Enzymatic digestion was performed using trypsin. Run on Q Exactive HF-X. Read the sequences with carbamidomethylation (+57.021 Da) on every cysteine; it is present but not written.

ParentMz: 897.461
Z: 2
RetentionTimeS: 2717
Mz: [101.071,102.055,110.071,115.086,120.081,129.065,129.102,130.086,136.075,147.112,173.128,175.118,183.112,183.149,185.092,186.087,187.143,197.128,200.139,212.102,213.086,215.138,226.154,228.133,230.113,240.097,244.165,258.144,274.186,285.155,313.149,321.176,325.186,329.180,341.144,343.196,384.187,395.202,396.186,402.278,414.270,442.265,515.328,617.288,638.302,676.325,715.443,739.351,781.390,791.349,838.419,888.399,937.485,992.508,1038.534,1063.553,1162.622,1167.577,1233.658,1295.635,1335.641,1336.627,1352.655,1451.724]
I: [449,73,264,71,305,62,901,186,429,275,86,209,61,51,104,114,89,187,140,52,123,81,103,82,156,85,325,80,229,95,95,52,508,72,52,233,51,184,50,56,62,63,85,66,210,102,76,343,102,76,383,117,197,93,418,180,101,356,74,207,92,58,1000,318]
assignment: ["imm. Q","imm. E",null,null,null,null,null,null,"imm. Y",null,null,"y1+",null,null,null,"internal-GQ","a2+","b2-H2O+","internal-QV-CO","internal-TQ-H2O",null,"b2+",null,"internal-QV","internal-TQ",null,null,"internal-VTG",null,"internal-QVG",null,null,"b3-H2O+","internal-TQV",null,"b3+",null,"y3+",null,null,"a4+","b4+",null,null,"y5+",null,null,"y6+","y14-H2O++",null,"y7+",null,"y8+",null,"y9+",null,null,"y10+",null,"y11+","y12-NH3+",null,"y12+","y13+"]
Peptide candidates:
- LTQVGQETVVTGWGYR	99%
Mods: none | Molecular formula: C80H124N22O25 | Calculated mass: 1792.9108 Da | Matched intensity: 60% | Precursor neutral mass: 1792.907 Da | Stretches of unproven order: L1-T2, G12-W13, G14-Y15